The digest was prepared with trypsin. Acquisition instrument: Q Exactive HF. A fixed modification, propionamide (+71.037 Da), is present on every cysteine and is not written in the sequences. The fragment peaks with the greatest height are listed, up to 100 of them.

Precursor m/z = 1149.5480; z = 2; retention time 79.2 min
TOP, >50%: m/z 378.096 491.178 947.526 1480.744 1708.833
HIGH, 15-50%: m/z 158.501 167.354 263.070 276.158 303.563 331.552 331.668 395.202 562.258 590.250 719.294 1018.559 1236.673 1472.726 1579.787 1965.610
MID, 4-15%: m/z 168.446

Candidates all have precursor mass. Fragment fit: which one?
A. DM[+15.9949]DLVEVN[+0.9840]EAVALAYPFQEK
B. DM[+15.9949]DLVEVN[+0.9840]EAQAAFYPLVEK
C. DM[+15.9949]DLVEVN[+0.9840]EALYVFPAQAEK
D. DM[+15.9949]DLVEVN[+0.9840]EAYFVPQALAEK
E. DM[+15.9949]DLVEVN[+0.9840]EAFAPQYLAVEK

E: DM[+15.9949]DLVEVN[+0.9840]EAFAPQYLAVEK. Tally of matched b and y ions: 10 for A, 10 for B, 10 for C, 10 for D and 12 for E.

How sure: fairly confident
What each peak is:
b2	263.07
y2	276.16
b3	378.10
b4	491.18
a5	562.26
b5	590.25
b6	719.29
y8	947.53
y9	1018.56
y11	1236.67
y13	1480.74
y14	1579.79
y15	1708.83